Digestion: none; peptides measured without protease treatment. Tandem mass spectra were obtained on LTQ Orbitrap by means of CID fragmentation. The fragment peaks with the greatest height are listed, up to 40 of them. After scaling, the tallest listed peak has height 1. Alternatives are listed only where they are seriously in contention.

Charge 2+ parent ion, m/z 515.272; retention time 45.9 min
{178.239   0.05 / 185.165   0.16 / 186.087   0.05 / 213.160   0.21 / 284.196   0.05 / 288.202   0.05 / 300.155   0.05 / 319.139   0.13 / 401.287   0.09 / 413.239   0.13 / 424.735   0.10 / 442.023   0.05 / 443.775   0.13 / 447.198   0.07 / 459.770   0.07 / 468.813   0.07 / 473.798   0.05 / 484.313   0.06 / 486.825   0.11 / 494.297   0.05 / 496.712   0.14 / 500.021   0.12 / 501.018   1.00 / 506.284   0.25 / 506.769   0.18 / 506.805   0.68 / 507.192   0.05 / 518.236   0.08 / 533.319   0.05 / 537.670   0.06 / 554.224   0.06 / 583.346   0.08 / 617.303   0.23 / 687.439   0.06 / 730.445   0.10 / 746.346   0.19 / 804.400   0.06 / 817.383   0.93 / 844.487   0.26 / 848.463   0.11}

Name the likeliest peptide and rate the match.
#1 VLAEVAQHY (very strong)

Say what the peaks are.
y7+ (817.383), y5+ (617.303), b2+ (213.160), y6+ (746.346), a2+ (185.165), b4+ (413.239), y2+ (319.139), b8+ (848.463), b8++ (424.735), y4+ (518.236), b6+ (583.346), y3+ (447.198), b5-H2O+ (494.297), b3+ (284.196), internal-AEV (300.155)

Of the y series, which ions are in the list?
y2, y3, y4, y5, y6 and y7.

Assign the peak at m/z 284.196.
Ion b3+ is the peak at m/z 284.196: the first 3 residues (VLA), charge 1+.